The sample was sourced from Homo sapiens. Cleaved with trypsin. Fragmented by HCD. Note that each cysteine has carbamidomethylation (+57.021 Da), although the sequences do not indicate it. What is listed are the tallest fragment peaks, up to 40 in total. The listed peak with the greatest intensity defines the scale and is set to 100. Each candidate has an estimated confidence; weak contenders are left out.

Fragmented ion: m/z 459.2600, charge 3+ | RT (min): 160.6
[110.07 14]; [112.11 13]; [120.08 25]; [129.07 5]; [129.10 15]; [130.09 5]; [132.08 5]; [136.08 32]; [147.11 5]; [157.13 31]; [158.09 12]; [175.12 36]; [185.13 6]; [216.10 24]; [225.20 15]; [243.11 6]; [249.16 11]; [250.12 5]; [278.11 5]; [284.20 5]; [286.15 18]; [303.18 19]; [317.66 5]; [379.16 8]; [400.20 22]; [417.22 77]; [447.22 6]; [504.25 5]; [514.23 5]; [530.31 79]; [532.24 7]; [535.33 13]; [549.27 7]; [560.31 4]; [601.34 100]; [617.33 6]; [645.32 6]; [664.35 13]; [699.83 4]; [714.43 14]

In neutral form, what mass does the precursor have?
1374.758 Da, which is the difference m/z − 1.00728 multiplied by 3.

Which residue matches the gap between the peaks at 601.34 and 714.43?
Observed difference: 113.09. Matching residue: leucine or isoleucine (L/I). Residue mass: 113.08.

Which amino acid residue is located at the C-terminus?
Arginine [R].

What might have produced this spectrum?
TNYLGLLAINQR 90%

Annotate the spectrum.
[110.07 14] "?"; [112.11 13] "?"; [120.08 25] "?"; [129.07 5] "?"; [129.10 15] "?"; [130.09 5] "?"; [132.08 5] "?"; [136.08 32] "Imm-Y"; [147.11 5] "?"; [157.13 31] "int(LA-CO)"; [158.09 12] "y1-NH3"; [175.12 36] "y1"; [185.13 6] "int(LA)"; [216.10 24] "b2"; [225.20 15] "?"; [243.11 6] "int(NQ)"; [249.16 11] "?"; [250.12 5] "int(NY-CO)"; [278.11 5] "int(NY)"; [284.20 5] "int(LGL)"; [286.15 18] "y2-NH3"; [303.18 19] "y2"; [317.66 5] "?"; [379.16 8] "b3"; [400.20 22] "y3-NH3"; [417.22 77] "y3"; [447.22 6] "?"; [504.25 5] "?"; [514.23 5] "?"; [530.31 79] "y4"; [532.24 7] "b5-NH3"; [535.33 13] "?"; [549.27 7] "b5"; [560.31 4] "?"; [601.34 100] "y5"; [617.33 6] "?"; [645.32 6] "b6-NH3"; [664.35 13] "?"; [699.83 4] "?"; [714.43 14] "y6"

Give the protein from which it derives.
Eosinophil peroxidase (EPX, P11678), residues 329 to 340.

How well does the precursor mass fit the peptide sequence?
With a calculated m/z of 459.2613, the error comes to -2.7 ppm.

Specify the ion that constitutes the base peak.
m/z 601.34 is assigned as y5, that is, the last 5 residues (AINQR), charge 1+.